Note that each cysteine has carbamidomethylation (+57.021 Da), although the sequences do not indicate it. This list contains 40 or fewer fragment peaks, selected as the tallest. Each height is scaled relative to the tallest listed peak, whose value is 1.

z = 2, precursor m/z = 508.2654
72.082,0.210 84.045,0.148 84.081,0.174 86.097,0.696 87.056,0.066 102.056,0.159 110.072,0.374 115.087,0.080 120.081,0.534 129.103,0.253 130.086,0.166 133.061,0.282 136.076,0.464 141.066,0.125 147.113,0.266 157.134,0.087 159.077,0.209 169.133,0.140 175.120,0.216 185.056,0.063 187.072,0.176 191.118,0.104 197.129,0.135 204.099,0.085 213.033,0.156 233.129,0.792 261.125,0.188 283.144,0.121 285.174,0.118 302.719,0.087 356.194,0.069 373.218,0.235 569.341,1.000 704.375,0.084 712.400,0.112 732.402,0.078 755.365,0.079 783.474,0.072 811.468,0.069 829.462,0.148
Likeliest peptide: GEPYPVPTR (confidence 0.98)
PTMs: none
Monoisotopic mass: 1014.5134 Da
Explained intensity: 37%
Bond coverage: 5 of 8
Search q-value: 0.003
Source protein: long-chain-fatty-acid--CoA ligase (acs-17, Q18660)
Protein's organism: Caenorhabditis elegans
Measured neutral mass: 1014.516 Da
Interpreted peaks:
72.082,0.210(immonium V) 84.045,0.148(immonium E-H2O) 84.081,0.174(?) 86.097,0.696(?) 87.056,0.066(?) 102.056,0.159(immonium E) 110.072,0.374(?) 115.087,0.080(?) 120.081,0.534(?) 129.103,0.253(?) 130.086,0.166(?) 133.061,0.282(?) 136.076,0.464(immonium Y) 141.066,0.125(?) 147.113,0.266(?) 157.134,0.087(?) 159.077,0.209(a2) 169.133,0.140(?) 175.120,0.216(y1) 185.056,0.063(?) 187.072,0.176(b2) 191.118,0.104(?) 197.129,0.135(?) 204.099,0.085(?) 213.033,0.156(?) 233.129,0.792(?) 261.125,0.188(?) 283.144,0.121(?) 285.174,0.118(y5++) 302.719,0.087(?) 356.194,0.069(y3-NH3) 373.218,0.235(y3) 569.341,1.000(y5) 704.375,0.084(?) 712.400,0.112(?) 732.402,0.078(y6) 755.365,0.079(?) 783.474,0.072(?) 811.468,0.069(?) 829.462,0.148(y7)

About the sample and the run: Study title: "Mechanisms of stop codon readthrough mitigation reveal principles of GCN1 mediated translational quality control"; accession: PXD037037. Species in the dataset: Caenorhabditis elegans and Homo sapiens. The peptides result from digestion with trypsin. Acquired on Q Exactive HF with HCD.